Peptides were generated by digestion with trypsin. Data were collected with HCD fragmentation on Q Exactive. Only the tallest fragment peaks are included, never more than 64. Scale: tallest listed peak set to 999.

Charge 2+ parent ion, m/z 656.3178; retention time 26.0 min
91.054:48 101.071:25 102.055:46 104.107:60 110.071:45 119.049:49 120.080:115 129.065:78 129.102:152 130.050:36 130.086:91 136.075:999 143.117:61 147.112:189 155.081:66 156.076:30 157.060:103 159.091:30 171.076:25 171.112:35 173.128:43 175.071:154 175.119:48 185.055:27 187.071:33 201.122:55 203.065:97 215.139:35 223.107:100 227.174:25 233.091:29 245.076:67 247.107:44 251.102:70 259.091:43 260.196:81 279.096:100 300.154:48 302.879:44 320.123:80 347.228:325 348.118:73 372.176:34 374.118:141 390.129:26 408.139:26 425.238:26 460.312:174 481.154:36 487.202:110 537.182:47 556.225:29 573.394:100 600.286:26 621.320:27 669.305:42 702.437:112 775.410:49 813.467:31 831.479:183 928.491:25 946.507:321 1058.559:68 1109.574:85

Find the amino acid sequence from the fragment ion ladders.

Precursor (2+) at m/z 656.3178: neutral mass 1310.621 Da.

y fragments, read from the C-terminus, starting with one water and one proton (19.018):
y1 147.112: +128.094 = K
y2 260.196: +113.084 = L/I
y3 347.228: +87.032 = S
y4 460.312: +113.084 = L/I
y5 573.394: +113.082 = L/I
y6 702.437: +129.043 = E
y7 831.479: +129.042 = E
y8 946.507: +115.028 = D
y9 1109.574: +163.067 = Y
Difference between MH+ and the last y ion: 202.05 = possibly D + S

Reading the b ions from the N-terminus, with a proton (1.007) as the start:
b2 203.065: +202.058 = possibly A + M, or D + S
b4 481.154: +278.089 = possibly D + Y, or F + M, or M + M(+15.99)

These singly charged ions give only part of the sequence: [gap 202.058]YDEELLSLK. Mass does not tell L from I, so L stands for either.

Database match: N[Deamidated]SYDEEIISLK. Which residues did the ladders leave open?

202.058 Da is N[Deamidated]S, whose residues add up to 202.059.
The peptide's calculated mass is 1310.624 Da.

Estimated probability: 98%
Fragment assignments: 136.075 is immonium Y; 347.228 is y3; 946.507 is y8; 147.112 is y1; 831.479 is y7; 460.312 is y4; 175.071 is a2; 129.102 is y1-H2O; 374.118 is int(DEE); 702.437 is y6; 487.202 is int(DEEI); 573.394 is y5; 223.107 is int(SY-CO); 279.096 is int(YD); 203.065 is b2; 130.086 is y1-NH3; 1109.574 is y9; 260.196 is y2; 348.118 is b3-H2O; 251.102 is int(SY); 245.076 is int(DE); 201.122 is int(IS); 537.182 is int(YDEE); 102.055 is immonium E; 173.128 is int(IS-CO); 259.091 is int(EE); 481.154 is b4; 372.176 is int(EEI); 813.467 is y7-H2O; 233.091 is int(SY-H2O); 185.055 is b2-H2O; 408.139 is int(YDE); 390.129 is int(YDE-H2O); 928.491 is y8-H2O; 227.174 is int(II)